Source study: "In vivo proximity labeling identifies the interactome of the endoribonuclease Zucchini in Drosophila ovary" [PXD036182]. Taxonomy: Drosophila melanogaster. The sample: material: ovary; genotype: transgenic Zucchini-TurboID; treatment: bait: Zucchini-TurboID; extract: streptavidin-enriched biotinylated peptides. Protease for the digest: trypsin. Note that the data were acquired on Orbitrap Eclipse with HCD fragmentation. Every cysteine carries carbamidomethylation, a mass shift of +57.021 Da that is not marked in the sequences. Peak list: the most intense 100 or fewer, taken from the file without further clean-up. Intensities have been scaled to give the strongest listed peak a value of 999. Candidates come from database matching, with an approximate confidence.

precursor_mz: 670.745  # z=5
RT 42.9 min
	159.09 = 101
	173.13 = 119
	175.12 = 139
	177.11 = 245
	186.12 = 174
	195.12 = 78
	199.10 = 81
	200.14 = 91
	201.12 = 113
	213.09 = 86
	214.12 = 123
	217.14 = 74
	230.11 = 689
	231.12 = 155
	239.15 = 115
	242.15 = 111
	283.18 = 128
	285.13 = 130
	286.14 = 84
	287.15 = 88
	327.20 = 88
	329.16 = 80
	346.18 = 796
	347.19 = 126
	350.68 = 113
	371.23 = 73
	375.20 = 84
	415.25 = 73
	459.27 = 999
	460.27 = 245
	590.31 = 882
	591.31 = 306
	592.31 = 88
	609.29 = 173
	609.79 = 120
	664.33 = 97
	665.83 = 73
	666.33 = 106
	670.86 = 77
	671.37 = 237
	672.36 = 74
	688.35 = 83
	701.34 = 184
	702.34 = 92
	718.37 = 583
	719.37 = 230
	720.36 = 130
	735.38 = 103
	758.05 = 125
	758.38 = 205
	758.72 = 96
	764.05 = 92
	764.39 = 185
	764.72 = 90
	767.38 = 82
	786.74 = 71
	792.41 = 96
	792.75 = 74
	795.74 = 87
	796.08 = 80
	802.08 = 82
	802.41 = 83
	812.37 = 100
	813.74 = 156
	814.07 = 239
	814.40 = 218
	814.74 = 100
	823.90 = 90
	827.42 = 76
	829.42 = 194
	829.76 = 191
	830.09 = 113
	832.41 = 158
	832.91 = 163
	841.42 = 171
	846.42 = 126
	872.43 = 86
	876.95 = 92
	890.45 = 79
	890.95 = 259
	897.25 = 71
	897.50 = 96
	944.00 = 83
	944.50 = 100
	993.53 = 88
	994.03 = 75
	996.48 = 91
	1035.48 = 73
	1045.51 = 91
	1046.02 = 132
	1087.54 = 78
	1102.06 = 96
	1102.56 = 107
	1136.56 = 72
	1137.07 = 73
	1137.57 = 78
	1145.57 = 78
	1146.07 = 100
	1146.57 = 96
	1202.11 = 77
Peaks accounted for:
175.12: y1+
214.12: internal GGV
329.16: y3-NH3+
346.18: y3+
347.19: y3+ iso1
415.25: internal LSLT
459.27: y4+
460.27: y4+ iso1
590.31: y5+
591.31: y5+ iso1
592.31: y5+ iso2
609.29: b12++
609.79: b12++ iso1
664.33: b19+++
665.83: b13++
666.33: b13++ iso1
701.34: y6-NH3+
702.34: y6-NH3+ iso1
718.37: y6+
719.37: y6+ iso1
764.05: b22+++
764.39: b22+++ iso1
764.72: b22+++ iso2
823.90: b16++
846.42: y7+
1045.51: b20++
1046.02: b20++ iso1
1102.06: b21++
1102.56: b21++ iso1
1136.56: b22-H2O++
1137.07: b22-H2O++ iso1
1137.57: b22-H2O++ iso2
1145.57: b22++
1146.07: b22++ iso1
1146.57: b22++ iso2
1202.11: b23++
Peptide: GTFDNGFKGGVHITTNKSEVLSLTQQMIGNR
Confidence: confident, 99%
PTMs: none
Chemical formula: C144H233N43O47S
Matched intensity: 47%
Cleavages seen: 14 of 30
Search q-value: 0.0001
Source protein: Succinate--CoA ligase [GDP-forming] subunit beta, mitochondrial (ScsbetaG, Q9V470)
Order taken from the database: G1-H12, T14-N16, K17-E19, G29-N30